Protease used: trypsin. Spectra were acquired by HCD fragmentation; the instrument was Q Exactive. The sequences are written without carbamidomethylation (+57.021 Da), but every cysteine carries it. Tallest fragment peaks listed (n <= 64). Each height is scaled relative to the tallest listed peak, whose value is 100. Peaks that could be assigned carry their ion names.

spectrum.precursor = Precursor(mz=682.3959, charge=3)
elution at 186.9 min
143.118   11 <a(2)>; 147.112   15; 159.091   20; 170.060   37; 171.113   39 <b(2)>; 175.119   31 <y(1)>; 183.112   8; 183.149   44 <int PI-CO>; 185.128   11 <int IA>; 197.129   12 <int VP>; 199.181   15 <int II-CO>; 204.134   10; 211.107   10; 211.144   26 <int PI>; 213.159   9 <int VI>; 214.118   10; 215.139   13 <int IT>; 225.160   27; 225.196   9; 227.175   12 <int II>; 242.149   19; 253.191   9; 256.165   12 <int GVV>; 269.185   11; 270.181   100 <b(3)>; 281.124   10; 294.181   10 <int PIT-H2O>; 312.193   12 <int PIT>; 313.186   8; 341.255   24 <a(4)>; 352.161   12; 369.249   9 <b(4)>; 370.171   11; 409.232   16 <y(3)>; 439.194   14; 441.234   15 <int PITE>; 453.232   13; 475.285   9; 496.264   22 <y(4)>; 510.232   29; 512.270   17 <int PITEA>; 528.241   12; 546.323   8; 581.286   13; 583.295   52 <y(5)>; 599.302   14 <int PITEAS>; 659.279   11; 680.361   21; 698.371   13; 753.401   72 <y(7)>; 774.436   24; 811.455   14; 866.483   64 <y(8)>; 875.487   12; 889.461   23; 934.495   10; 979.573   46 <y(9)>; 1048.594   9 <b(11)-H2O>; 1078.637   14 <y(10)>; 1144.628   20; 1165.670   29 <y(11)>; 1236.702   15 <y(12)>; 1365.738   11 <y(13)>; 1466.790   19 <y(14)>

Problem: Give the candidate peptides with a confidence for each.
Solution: LGVVPITEASVIIAVSSPHR
Estimated confidence: 99%

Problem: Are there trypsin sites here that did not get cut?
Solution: Missed cleavages: none.